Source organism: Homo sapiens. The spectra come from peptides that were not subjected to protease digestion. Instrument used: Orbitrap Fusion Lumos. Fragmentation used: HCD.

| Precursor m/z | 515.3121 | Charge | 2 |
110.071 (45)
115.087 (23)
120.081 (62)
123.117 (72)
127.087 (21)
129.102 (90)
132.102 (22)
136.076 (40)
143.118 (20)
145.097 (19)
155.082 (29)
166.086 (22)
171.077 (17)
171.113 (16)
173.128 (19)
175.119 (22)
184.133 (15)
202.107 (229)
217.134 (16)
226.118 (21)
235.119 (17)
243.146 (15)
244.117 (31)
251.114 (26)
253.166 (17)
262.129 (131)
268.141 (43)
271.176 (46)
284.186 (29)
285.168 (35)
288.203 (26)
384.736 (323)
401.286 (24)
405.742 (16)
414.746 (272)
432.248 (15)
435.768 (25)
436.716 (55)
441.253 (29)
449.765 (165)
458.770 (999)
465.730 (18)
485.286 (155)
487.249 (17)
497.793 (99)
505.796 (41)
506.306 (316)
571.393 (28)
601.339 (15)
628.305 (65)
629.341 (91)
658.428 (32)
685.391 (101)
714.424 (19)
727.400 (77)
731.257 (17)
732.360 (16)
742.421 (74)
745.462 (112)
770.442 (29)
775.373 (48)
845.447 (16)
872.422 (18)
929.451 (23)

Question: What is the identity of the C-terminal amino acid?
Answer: L/I = leucine or isoleucine.

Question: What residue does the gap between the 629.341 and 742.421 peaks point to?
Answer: A gap of 113.080 fits leucine or isoleucine (L/I), residue mass 113.084.

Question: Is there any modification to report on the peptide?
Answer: No modification to report.

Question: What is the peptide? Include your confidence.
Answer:
- QRSSGIIRL 99%

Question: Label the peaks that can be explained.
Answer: 506.306 prec-H2O²⁺, 449.765 b8²⁺, 745.462 y7, 629.341 b6, 742.421 b7, 271.176 y2-NH3, 268.141 b2-NH3, 285.168 b2, 658.428 y6, 441.253 b8-NH3²⁺, 571.393 y5, 288.203 y2, 401.286 y3, 132.102 y1, 714.424 a7, 601.339 a6

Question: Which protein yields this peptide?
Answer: Tight junction protein 1 (TJP1, Q07157), residues 683 to 691.

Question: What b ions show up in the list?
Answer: b2, b6, b7 and b8.

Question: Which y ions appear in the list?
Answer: y1, y2, y3, y5, y6 and y7.

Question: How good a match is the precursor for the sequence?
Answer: By calculation the m/z is 515.3118, which means an error of +0.6 ppm.